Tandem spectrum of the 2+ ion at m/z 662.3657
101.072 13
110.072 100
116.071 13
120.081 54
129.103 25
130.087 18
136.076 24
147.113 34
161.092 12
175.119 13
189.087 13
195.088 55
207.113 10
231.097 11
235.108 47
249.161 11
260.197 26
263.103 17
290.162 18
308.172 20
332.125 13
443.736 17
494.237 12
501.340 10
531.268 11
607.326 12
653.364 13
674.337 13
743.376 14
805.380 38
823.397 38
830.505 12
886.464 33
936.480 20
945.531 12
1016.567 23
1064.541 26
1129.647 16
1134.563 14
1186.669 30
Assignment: HGLADLSELQLK [very strong, 99%]
Mods: none | Share of listed intensity explained: 63% | Cleavages seen: 10 of 11 | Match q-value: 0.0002 | Organism: Gallus gallus | Neutral mass: 1322.717 Da | Stretches of unproven order: S7-E8
Annotated peaks: 101.072 [Imm-Q] | 110.072 [Imm-H] | 129.103 [y1-H2O+] | 130.087 [y1-NH3+] | 147.113 [y1+] | 195.088 [b2+] | 260.197 [y2+] | 290.162 [b3-H2O+] | 308.172 [b3+] | 494.237 [b5+] | 501.340 [y4+] | 607.326 [b6+] | 653.364 [prec-H2O++] | 805.380 [b8-H2O+] | 823.397 [b8+] | 830.505 [y7+] | 936.480 [b9+] | 945.531 [y8+] | 1016.567 [y9+] | 1064.541 [b10+] | 1129.647 [y10+] | 1186.669 [y11+]

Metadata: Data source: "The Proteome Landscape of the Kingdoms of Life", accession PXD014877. Sample conditions: organism: Gallus gallus; fraction: high-pH fraction 7. Proteolysis: trypsin. Mass spectrometer Q Exactive, fragmentation HCD.